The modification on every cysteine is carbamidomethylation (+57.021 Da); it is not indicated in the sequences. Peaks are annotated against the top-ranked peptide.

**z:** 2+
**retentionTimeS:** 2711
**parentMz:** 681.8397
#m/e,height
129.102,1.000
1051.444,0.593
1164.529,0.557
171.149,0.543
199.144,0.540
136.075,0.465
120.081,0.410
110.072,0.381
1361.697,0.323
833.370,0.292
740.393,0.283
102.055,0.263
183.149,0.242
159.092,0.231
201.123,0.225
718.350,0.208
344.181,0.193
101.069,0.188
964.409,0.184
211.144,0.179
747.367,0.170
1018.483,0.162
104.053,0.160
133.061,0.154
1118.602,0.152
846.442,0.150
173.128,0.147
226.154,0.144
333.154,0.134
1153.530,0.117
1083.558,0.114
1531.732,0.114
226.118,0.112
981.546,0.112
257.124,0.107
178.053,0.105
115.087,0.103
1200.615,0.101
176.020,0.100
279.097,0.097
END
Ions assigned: y6 718.350; y7 +D 833.370; y8 +M 964.409; y9 +S 1051.444; y10 +L 1164.529; b2 +VV 199.144; a2 171.149; immonium M 104.053
Top hit: VVLSMDNNRSLD, high
Molecular formula: C55H95N17O21S; Mass error: +2.9 ppm; Intensity explained: 31%; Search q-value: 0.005; Observed mass: 1361.665 Da; Order taken from the database: N7-D12

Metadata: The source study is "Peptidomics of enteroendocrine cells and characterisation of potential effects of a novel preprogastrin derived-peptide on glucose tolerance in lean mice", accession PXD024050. This sample is of Mus musculus origin. FACS-sorted cells or tissue homogenised in 6 M guanidine HCl, 80% acetonitrile precipitation, HLB µElution SPE, reduction and alkylation; nano-flow LC-MS/MS on Q Exactive Plus, data-dependent acquisition, PEAKS identification. Measurement was carried out with no protease digestion.